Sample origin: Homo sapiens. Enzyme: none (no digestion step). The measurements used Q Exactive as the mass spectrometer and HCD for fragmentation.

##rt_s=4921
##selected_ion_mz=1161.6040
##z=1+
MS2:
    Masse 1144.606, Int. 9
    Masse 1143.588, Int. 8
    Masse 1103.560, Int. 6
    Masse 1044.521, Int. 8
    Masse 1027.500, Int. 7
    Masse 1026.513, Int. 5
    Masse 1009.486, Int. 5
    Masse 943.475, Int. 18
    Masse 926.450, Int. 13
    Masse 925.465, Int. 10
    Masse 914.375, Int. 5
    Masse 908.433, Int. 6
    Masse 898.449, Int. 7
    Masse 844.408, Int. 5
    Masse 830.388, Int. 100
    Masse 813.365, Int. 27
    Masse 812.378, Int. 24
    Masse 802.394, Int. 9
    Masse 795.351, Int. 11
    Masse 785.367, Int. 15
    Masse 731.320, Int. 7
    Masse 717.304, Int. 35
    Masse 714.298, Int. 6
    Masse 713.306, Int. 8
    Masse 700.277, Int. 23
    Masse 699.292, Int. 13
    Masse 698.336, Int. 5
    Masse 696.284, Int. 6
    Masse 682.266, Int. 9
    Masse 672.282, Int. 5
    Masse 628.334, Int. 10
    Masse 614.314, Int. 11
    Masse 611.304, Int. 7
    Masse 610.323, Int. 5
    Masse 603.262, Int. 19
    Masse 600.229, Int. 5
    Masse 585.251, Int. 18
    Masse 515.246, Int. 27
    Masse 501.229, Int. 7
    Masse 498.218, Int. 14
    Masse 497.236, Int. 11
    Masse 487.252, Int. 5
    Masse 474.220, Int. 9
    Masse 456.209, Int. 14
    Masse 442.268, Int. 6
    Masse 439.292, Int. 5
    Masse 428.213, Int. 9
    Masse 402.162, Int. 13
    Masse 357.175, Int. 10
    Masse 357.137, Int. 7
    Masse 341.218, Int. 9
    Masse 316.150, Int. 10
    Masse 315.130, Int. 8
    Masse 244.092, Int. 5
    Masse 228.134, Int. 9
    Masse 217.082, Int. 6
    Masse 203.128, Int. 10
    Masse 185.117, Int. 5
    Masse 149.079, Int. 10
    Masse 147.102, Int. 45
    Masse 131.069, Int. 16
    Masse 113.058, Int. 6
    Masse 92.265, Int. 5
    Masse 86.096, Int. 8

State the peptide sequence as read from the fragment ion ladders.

The precursor is at m/z 1161.6040, its charge is 1+, and its neutral mass is 1160.597 Da.

The b ladder begins at 1.007 (a proton) and is read from the N-terminus:
b2 217.082: +216.075 = a gap that may be C + L/I, or D + T, or E + S (this step gives no order)
b3 316.150: +99.068 = V
b5 474.220: +158.070 = a gap that may be A + S, or G + T (this step gives no order)
b6 603.262: +129.042 = E
b7 717.304: +114.042 = N
b8 830.388: +113.084 = L/I
b9 943.475: +113.087 = L/I
b10 1044.521: +101.046 = T
Beyond the last b ion, up to the whole peptide (MH+, less water): 99.07 = V

So far the sequence reads [216.075]V[158.070]ENLLTV, with masses in place of the unread parts. Any L could be I.

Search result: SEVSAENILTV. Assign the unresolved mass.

SE weighs 216.075, for the gap of 216.075.
SA weighs 158.069, for the gap of 158.070.
Peptide mass: 1160.592 Da (calculated).

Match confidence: 99%
Peak annotations:
immonium L/I: 86.096
b2: 217.082
int. NI: 228.134
int. EN: 244.092
int. AEN: 315.130
b3: 316.150
int. NIL: 341.218
int. ENI: 357.175
int. SAEN: 402.162
int. AENI: 428.213
int. NILT: 442.268
b5-H2O: 456.209
b5: 474.220
b6-H2O: 585.251
b6: 603.262
b7-H2O: 699.292
b7-NH3: 700.277
b7: 717.304
a8: 802.394
b8-H2O: 812.378
b8-NH3: 813.365
b8: 830.388
b9-H2O: 925.465
b9-NH3: 926.450
b9: 943.475
b10-H2O: 1026.513
b10-NH3: 1027.500
b10: 1044.521
parent-H2O: 1143.588